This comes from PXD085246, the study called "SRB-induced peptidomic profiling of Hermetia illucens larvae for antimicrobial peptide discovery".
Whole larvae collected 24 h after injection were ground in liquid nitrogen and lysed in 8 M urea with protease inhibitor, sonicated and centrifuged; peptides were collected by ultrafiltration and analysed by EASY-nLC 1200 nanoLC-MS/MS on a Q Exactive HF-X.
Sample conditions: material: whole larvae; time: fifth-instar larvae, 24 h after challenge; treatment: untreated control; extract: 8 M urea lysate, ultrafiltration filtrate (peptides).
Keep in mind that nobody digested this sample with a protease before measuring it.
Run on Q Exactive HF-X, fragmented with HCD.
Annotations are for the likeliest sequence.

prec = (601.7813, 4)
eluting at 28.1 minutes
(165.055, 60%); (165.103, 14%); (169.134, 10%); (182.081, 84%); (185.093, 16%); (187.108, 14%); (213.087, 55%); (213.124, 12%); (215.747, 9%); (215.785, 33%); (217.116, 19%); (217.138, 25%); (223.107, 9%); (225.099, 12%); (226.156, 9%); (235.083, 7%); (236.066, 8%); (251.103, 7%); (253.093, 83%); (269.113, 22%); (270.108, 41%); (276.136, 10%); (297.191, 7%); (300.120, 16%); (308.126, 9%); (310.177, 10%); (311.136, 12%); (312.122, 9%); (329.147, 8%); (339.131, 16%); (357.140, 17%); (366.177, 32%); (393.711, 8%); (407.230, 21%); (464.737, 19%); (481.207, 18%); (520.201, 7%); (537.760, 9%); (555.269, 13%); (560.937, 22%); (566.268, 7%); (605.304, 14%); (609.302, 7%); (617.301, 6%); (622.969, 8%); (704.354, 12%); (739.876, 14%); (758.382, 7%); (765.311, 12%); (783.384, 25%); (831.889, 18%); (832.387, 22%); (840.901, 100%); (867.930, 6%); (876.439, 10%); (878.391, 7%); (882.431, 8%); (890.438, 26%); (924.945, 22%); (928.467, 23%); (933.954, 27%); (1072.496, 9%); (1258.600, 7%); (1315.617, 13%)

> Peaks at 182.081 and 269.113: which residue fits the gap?
A difference of 87.032 is observed; it matches serine (S), residue mass 87.032.

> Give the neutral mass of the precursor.
Mass (neutral) 2403.096 Da, computed as (m/z − 1.00728) × 4.

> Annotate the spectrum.
182.081: y1 | 185.093: internal SP | 187.108: internal VS | 213.087: internal PD | 225.099: a2 | 235.083: b2-H2O | 251.103: y2-H2O | 253.093: b2 | 269.113: y2 | 270.108: internal PDG | 300.120: internal SPD | 308.126: y3-H2O | 357.140: internal SPDG | 366.177: b3 | 481.207: b4 | 520.201: y5-H2O | 560.937: b15^3+ | 609.302: b5 | 622.969: b17^3+ | 704.354: b12^2+ | 739.876: b13^2+ | 783.384: b14^2+ | 831.889: b15-H2O^2+ | 832.387: b15-NH3^2+ | 840.901: b15^2+ | 890.438: b16^2+ | 924.945: b17-H2O^2+ | 933.954: b17^2+

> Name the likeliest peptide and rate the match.
DHIDKDAQIRSQASDVSPDGSY (confident, 99%)

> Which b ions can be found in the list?
b2, b3, b4, b5, b12, b13, b14, b15, b16 and b17.

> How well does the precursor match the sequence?
Referenced to the computed m/z of 601.7807, the error is +0.9 ppm.